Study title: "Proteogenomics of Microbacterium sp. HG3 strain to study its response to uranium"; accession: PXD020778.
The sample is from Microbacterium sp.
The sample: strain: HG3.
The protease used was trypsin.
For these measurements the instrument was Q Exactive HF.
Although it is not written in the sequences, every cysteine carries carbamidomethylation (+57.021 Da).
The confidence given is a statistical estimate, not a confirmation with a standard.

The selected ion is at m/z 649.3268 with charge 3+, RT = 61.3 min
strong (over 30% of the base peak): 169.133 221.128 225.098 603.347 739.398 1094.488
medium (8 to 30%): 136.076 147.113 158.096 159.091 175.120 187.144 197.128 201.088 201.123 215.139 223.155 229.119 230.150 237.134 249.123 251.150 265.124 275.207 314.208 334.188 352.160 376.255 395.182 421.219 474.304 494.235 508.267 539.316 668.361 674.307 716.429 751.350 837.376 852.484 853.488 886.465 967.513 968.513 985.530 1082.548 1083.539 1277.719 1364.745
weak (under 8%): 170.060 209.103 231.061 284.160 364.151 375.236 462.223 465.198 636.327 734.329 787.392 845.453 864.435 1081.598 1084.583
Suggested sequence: WAHIQDIDDIAEYTKK
ID confidence: confident, 99%
Modified residues: none; Matched intensity: 32%; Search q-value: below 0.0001; Source protein: Inorganic diphosphatase (NMQ05_02830, A0ACD4B822); Residues: 103-118; Neutral mass: 1944.959 Da
Fragment annotation: imm Y = 136.076, y1 = 147.113, imm W = 159.091, y2 = 275.207, internal AEY = 364.151, y3 = 376.255, b3 = 395.182, internal AEYT = 465.198, internal HIQD = 494.235, b4 = 508.267, y4 = 539.316, b5 = 636.327, y5 = 668.361, b6-NH3 = 734.329, y6 = 739.398, b6 = 751.350, y7 = 852.484, b7 = 864.435, y8 = 967.513, b9 = 1094.488
Probable second peptide in the scan: TFPVHSPVIDHIEVVTR, 3+, precursor 649.35. Ions: y1 = 175.120, b2 = 249.123, y3 = 375.236, y4 = 474.304, y5 = 603.347, y6 = 716.429, y7 = 853.488, y8 = 968.513, y9 = 1081.598, y11 = 1277.719, y12 = 1364.745